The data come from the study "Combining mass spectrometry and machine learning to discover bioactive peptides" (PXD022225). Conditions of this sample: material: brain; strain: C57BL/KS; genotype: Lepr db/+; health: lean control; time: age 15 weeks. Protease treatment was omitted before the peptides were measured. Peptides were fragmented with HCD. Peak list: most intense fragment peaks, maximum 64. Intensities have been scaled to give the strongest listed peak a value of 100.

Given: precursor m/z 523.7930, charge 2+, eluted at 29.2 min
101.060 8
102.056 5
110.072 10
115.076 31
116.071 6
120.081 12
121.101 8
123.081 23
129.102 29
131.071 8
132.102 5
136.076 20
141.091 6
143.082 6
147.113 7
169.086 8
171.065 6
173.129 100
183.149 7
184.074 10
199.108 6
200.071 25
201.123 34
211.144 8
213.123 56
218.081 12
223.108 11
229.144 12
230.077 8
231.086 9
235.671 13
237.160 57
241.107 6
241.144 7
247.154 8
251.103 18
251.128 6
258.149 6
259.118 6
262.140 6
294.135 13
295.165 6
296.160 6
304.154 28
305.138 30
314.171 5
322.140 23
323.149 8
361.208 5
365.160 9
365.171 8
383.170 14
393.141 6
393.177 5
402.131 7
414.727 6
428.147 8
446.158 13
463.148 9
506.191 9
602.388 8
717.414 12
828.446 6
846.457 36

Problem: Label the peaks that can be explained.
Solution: y1 +K = 147.113; y2 +D = 262.140; y3 +V = 361.208; y5 +LK = 602.388; y6 +D = 717.414; y7 +E = 846.457; b2 +SL = 201.123; y1-H2O = 129.102; y7-H2O = 828.446; y7-H2O 2+ = 414.727; a2 = 173.129; imm(E) = 102.056

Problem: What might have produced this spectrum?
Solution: {"SLEDLKVDK": 0.99}

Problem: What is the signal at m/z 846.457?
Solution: The annotation at m/z 846.457 is y7, which stands for the last 7 residues (EDLKVDK), charge 1+.

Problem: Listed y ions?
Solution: y1, y2, y3, y5, y6 and y7.